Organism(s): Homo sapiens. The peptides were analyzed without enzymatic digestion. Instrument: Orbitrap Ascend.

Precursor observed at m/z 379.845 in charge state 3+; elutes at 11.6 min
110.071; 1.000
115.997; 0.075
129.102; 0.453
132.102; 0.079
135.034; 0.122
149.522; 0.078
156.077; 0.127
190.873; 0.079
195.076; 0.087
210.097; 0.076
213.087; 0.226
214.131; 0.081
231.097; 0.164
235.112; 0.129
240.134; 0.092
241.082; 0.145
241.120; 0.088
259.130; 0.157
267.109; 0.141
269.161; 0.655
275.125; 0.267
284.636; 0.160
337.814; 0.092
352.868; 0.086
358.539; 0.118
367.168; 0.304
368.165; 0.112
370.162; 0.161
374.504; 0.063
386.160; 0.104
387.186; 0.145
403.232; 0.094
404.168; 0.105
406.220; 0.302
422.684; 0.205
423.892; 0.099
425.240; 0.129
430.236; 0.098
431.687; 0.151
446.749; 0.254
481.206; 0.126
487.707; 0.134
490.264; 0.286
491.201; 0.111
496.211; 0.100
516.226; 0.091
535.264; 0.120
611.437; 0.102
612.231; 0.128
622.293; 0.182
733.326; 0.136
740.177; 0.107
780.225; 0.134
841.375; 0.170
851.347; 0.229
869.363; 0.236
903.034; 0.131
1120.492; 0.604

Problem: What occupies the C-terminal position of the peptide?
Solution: Leucine or isoleucine [L/I].

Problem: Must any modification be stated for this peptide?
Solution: Modifications to report: none.

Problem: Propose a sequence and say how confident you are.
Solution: KEEESEHHL - 0.99

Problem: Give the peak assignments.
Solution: 110.071 immonium H; 132.102 y1; 240.134 b2-H2O; 241.120 b2-NH3; 259.130 y4-H2O++; 267.109 internal EH; 269.161 y2; 275.125 internal HH; 367.168 y6-H2O++; 370.162 b3-NH3; 386.160 internal EHH-H2O; 387.186 b3; 404.168 internal EHH; 406.220 y3; 431.687 y7-H2O++; 491.201 internal SEHH; 496.211 y8-H2O++; 516.226 b4; 535.264 y4; 622.293 y5; 733.326 y6-H2O; 851.347 b7-H2O; 869.363 b7

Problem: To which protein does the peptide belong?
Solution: Enhancer of polycomb homolog 1 (EPC1, Q9H2F5), residues 47 to 55; the same sequence is also encoded elsewhere (other genes: 1).